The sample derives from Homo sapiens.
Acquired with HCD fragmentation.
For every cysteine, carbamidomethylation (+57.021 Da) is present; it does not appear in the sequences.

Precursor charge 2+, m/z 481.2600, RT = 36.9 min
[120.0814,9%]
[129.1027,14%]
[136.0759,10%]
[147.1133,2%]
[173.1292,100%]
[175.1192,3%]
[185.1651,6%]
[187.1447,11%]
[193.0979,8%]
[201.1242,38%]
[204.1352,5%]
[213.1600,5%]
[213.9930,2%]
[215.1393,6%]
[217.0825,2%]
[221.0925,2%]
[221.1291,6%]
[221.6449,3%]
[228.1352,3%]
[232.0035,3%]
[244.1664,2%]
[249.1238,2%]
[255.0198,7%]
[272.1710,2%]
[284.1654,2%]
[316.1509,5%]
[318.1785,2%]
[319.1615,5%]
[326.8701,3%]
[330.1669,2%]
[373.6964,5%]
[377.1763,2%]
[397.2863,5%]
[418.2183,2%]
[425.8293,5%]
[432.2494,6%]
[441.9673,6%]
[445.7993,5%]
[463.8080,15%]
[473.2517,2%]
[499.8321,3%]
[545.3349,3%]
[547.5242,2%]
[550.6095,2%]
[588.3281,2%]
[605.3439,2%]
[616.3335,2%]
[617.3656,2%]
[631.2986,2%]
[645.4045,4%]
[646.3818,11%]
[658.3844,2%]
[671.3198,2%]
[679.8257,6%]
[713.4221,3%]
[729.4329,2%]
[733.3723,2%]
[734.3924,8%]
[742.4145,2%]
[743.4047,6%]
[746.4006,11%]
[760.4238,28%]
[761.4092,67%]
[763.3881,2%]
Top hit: SIDTIIN(deam)GK
Conf.: strong, 90%
Alternatives: none found
Mass error: -7.6 ppm
Cleavages seen: 7 of 8
From protein: Glutamate--cysteine ligase catalytic subunit (GCLC, P48506)
Residues: 519-527
Observed mass: 960.505 Da
Residues the ladder does not order: S1-I2
Explained peaks:
- 173.1292: a2
- 761.4092: y7
- 201.1242: b2
- 129.1027: y1-H2O
- 187.1447: internal-TI-CO
- 646.3818: y6
- 215.1393: internal-TI
- 432.2494: y4
- 743.4047: y7-H2O
- 316.1509: b3
- 204.1352: y2
- 319.1615: y3
- 545.3349: y5
- 147.1133: y1
- 330.1669: internal-IDT
- 217.0825: internal-DT